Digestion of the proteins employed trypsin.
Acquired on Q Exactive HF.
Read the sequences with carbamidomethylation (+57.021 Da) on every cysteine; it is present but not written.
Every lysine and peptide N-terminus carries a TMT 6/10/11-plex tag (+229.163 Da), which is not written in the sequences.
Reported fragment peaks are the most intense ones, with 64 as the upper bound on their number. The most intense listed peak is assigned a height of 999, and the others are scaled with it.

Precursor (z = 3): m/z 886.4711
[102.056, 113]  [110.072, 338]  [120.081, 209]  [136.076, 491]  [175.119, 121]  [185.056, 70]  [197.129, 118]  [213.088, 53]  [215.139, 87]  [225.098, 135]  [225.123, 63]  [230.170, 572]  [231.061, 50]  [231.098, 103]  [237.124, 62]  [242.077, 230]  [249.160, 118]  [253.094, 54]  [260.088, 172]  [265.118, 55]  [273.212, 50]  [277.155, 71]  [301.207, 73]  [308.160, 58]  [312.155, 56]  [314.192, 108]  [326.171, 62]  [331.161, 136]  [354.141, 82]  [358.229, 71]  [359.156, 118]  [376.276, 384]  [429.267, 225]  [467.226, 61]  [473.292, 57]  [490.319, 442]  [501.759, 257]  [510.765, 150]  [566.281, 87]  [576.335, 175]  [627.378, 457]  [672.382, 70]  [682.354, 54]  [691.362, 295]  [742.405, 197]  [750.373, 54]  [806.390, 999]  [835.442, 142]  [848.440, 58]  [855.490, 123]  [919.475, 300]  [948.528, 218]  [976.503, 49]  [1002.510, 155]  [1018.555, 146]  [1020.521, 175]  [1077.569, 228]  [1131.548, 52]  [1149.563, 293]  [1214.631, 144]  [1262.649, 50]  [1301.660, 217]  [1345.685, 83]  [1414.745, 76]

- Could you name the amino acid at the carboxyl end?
  K (lysine).

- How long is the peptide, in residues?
  A total of 19 residues.

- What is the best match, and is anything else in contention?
  #1 AGAFDDLTELTYLYLDHNK [99%]

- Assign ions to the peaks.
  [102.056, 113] [E immonium]  [110.072, 338] [H immonium]  [120.081, 209] [F immonium]  [136.076, 491] [Y immonium]  [175.119, 121] [unassigned]  [185.056, 70] [unassigned]  [197.129, 118] [internal LT-H2O]  [213.088, 53] [internal TE-H2O]  [215.139, 87] [internal LT]  [225.098, 135] [internal DH-CO]  [225.123, 63] [unassigned]  [230.170, 572] [whole tag]  [231.061, 50] [internal DD]  [231.098, 103] [internal TE]  [237.124, 62] [internal TY-CO]  [242.077, 230] [unassigned]  [249.160, 118] [internal YL-CO]  [253.094, 54] [internal DH]  [260.088, 172] [unassigned]  [265.118, 55] [internal TY]  [273.212, 50] [a1]  [277.155, 71] [internal YL]  [301.207, 73] [b1]  [308.160, 58] [unassigned]  [312.155, 56] [unassigned]  [314.192, 108] [y3 2+]  [326.171, 62] [unassigned]  [331.161, 136] [unassigned]  [354.141, 82] [unassigned]  [358.229, 71] [b2]  [359.156, 118] [unassigned]  [376.276, 384] [y1]  [429.267, 225] [b3]  [467.226, 61] [unassigned]  [473.292, 57] [y2-NH3]  [490.319, 442] [y2]  [501.759, 257] [unassigned]  [510.765, 150] [unassigned]  [566.281, 87] [unassigned]  [576.335, 175] [b4]  [627.378, 457] [y3]  [672.382, 70] [unassigned]  [682.354, 54] [unassigned]  [691.362, 295] [b5]  [742.405, 197] [y4]  [750.373, 54] [unassigned]  [806.390, 999] [b6]  [835.442, 142] [unassigned]  [848.440, 58] [unassigned]  [855.490, 123] [y5]  [919.475, 300] [b7]  [948.528, 218] [unassigned]  [976.503, 49] [unassigned]  [1002.510, 155] [b8-H2O]  [1018.555, 146] [y6]  [1020.521, 175] [b8]  [1077.569, 228] [unassigned]  [1131.548, 52] [b9-H2O]  [1149.563, 293] [b9]  [1214.631, 144] [unassigned]  [1262.649, 50] [b10]  [1301.660, 217] [unassigned]  [1345.685, 83] [b11-H2O]  [1414.745, 76] [unassigned]

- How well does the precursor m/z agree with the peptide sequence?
  That is an error of +4.7 ppm, since the calculated m/z is 886.4670.

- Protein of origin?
  Chondroadherin (Chad, O55226), residues 115 to 133.

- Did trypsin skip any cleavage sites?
  None present.